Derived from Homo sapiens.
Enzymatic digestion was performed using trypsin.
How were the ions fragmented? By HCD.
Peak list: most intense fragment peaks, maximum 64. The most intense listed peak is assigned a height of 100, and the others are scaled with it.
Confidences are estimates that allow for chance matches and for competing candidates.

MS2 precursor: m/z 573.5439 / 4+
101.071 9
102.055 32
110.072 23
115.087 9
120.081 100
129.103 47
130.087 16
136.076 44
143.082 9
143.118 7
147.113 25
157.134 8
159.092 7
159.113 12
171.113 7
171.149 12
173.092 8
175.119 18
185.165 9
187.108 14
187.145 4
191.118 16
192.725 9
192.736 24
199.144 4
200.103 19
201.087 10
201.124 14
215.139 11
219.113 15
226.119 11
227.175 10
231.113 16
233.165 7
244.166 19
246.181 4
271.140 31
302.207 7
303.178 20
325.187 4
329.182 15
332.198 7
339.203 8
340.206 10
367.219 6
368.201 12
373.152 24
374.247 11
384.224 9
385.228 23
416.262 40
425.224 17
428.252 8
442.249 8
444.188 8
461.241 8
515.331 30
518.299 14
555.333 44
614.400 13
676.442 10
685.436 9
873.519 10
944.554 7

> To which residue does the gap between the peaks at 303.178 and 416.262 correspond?
gap=113.084; residue=leucine or isoleucine (L/I); residue mass=113.084

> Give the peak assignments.
E immonium 102.055
F immonium 120.081
y1 175.119
a2 191.118
b2 219.113
y3 303.178
b3 332.198
y4 416.262
y9-18(2+) 428.252
b4 461.241
y5 515.331
y6 614.400
y7 685.436
y9 873.519
y10 944.554

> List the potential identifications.
AFLEVNEEGSEAAASTAVVIAGR
Certainty: confident

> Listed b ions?
b2, b3 and b4.